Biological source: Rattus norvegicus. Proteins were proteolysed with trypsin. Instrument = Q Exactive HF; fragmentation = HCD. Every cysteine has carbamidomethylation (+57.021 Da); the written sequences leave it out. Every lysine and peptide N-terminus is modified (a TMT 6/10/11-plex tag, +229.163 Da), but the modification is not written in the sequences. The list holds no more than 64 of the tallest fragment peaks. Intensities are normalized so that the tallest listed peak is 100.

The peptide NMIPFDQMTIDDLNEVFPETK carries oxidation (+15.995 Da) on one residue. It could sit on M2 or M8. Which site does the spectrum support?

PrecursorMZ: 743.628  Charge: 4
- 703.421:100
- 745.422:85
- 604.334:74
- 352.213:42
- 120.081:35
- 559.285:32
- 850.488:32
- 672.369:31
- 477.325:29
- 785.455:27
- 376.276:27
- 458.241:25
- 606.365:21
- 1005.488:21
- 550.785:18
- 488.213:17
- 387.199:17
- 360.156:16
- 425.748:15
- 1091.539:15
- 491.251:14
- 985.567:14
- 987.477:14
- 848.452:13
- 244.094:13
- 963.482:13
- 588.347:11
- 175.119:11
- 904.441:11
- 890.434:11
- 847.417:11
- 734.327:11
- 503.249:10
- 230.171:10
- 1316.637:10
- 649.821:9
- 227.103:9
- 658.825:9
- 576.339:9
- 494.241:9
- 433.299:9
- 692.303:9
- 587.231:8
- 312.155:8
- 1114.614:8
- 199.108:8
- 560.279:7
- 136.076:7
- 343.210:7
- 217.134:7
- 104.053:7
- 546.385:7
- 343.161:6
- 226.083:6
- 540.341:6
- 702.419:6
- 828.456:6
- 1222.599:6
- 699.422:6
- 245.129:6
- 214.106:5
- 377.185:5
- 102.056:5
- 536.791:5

NM(ox)IPFDQMTIDDLNEVFPETK, modified at M2. A modification at M2 accounts for b2 at 491.251, b3 at 604.334 and b7 at 1091.539, whereas one at M8 does not.

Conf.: 99%
Assignments: imm E (102.056); imm M (104.053); imm F (120.081); internal PE-CO (199.108); internal PF-CO (217.134); internal PE (227.103); whole tag (230.171); internal DQ (244.094); internal PF (245.129); internal DLN (343.161); y4-H2O++ (343.210); y4++ (352.213); internal PFD (360.156); y1 (376.276); y5++ (425.748); y2 (477.325); internal PFDQ (488.213); b2 (491.251); a3 (576.339); b3 (604.334); y3 (606.365); y4 (703.421); b5 (848.452); y5 (850.488); b6 (963.482); b7 (1091.539)